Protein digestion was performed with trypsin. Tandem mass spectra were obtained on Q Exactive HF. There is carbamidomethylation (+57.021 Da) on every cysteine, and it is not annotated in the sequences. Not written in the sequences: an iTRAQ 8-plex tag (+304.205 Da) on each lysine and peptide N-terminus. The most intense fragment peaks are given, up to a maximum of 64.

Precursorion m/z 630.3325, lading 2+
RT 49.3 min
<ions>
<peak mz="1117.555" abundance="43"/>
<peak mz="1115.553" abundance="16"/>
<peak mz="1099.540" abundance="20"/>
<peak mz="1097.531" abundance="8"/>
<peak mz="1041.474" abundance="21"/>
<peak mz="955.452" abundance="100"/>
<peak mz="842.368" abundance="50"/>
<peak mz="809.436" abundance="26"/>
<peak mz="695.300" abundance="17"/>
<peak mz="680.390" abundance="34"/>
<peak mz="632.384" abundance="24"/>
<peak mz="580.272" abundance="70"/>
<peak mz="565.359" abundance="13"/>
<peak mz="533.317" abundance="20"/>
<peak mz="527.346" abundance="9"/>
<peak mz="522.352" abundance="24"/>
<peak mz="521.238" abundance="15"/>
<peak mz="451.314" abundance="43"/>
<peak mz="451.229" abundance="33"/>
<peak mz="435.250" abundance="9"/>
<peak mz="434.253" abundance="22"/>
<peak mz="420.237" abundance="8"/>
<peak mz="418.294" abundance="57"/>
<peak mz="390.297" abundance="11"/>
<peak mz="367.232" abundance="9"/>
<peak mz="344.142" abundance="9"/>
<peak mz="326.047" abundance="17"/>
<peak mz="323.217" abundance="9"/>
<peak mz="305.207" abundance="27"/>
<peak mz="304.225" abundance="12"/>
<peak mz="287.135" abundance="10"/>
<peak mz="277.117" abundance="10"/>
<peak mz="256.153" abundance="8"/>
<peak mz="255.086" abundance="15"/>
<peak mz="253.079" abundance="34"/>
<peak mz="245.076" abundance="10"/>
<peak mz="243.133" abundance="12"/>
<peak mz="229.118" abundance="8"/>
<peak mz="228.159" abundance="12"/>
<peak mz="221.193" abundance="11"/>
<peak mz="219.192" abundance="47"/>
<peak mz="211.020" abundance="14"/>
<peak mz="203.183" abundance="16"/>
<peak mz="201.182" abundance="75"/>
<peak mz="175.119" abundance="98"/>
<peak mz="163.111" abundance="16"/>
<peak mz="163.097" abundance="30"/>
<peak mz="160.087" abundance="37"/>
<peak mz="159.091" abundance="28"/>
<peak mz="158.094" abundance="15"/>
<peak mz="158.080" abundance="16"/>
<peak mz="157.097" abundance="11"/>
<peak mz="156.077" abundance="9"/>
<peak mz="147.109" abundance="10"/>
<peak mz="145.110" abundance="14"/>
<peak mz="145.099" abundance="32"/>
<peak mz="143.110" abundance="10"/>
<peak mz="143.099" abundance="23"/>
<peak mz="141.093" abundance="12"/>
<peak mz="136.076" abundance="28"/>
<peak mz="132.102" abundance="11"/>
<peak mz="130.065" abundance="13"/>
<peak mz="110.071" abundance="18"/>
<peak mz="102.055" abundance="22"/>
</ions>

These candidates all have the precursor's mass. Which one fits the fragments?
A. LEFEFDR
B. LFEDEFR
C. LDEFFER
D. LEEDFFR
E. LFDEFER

E, peptide LFDEFER. Ion types: b and y; matched: 3 for A, 7 for B, 6 for C, 3 for D and 9 for E.

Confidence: 95%
Fragment annotation: imm. E at 102.06; y1-NH3 at 158.09; y1 at 175.12; y2-NH3 at 287.14; a1 at 390.30; b1 at 418.29; y3 at 451.23; b2 at 565.36; y4 at 580.27; b3 at 680.39; y5 at 695.30; b4 at 809.44; y6 at 842.37